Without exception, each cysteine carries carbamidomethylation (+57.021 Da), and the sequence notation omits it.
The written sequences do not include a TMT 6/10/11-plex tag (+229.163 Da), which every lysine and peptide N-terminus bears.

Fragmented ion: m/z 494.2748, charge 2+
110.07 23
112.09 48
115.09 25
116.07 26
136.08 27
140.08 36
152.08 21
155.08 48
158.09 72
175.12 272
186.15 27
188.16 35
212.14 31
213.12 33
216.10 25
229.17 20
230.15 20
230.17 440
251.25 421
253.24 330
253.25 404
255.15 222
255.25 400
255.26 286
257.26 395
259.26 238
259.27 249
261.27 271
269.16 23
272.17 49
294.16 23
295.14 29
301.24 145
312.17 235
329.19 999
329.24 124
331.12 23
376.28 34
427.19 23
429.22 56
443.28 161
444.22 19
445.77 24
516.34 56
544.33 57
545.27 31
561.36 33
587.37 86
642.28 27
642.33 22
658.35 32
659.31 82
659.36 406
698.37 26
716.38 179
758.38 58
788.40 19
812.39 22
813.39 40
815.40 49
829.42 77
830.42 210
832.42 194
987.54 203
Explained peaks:
m/z 329.19: y(3)+
m/z 230.17: intact tag
m/z 659.36: b(4)+
m/z 175.12: y(1)+
m/z 312.17: y(3)-NH3+
m/z 255.15: y(2)-NH3+
m/z 987.54: prec+
m/z 716.38: b(5)+
m/z 443.28: b(2)+
m/z 301.24: a(1)+
m/z 329.24: b(1)+
m/z 659.31: y(6)+
m/z 158.09: y(1)-NH3+
m/z 544.33: b(3)+
m/z 516.34: a(3)+
m/z 272.17: y(2)+
m/z 112.09: R-NH3 immonium
m/z 545.27: y(5)+
m/z 642.28: y(6)-NH3+
m/z 698.37: b(5)-H2O+
m/z 427.19: y(4)-NH3+
m/z 331.12: internal NTD
m/z 642.33: b(4)-NH3+
m/z 444.22: y(4)+
Assignment: VNTDGPR - 0.99
Calculated monoisotopic mass: 986.5348 Da; Precursor error: +0.3 ppm; Intensity explained: 47%; Bonds covered: 6 of 6; From protein: Synaptosomal-associated protein (MGAL_10B074898, A0A8B6G963); Position in protein: 126-132; Species: Mytilus galloprovincialis

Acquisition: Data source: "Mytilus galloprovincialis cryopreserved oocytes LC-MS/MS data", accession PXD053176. Sample: Mytilus galloprovincialis. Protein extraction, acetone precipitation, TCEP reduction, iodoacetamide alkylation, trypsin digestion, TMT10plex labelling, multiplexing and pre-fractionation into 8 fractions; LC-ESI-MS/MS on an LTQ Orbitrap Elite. Recorded for this sample: material: oocytes; multiplexed conditions: seawater control, DMSO 1.5 M, ethylene glycol 1.5 M, each cryoprotectant with flash freezing or monitored slow freezing; fraction: 2. Protein digestion was performed with trypsin. Instrument: LTQ Orbitrap Elite.